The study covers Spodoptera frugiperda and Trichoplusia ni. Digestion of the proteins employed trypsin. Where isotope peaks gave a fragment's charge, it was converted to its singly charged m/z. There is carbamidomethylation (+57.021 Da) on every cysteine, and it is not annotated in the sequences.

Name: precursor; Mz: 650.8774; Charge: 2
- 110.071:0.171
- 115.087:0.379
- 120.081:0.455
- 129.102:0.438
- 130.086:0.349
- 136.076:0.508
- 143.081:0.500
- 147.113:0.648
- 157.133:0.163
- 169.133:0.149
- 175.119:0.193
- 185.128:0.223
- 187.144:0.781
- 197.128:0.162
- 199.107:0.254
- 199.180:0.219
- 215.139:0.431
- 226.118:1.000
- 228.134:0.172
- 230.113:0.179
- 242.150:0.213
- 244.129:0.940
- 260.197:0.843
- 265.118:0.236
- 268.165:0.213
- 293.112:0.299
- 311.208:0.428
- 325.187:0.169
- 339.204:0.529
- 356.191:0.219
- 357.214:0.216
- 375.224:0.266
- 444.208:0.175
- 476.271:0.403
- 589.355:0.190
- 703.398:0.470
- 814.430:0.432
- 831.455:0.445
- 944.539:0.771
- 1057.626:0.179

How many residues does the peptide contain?
Peptide length = 12 residues.

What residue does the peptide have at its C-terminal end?
Lysine, symbol K.

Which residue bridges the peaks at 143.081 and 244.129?
The difference is 101.048, which corresponds to threonine (T), residue mass 101.048.

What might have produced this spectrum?
AATLLQNLTDIK (99%)

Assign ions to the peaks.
{"115.087": "a(2)", "129.102": "y(1)-H2O", "130.086": "y(1)-NH3", "143.081": "b(2)", "147.113": "y(1)", "187.144": "TL-CO internal", "197.128": "TL-H2O internal", "215.139": "TL internal", "226.118": "b(3)-H2O", "228.134": "NL internal", "242.150": "LQ internal", "244.129": "b(3)", "260.197": "y(2)", "339.204": "b(4)-H2O", "356.191": "LQN internal", "357.214": "b(4)", "375.224": "y(3)", "444.208": "NLTD internal", "476.271": "y(4)", "589.355": "y(5)", "703.398": "y(6)", "814.430": "y(7)-NH3", "831.455": "y(7)", "944.539": "y(8)", "1057.626": "y(9)"}

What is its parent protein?
Aminomethyltransferase (LOC118278202, A0A9R0F0L7, Spodoptera frugiperda), residues 195 to 206.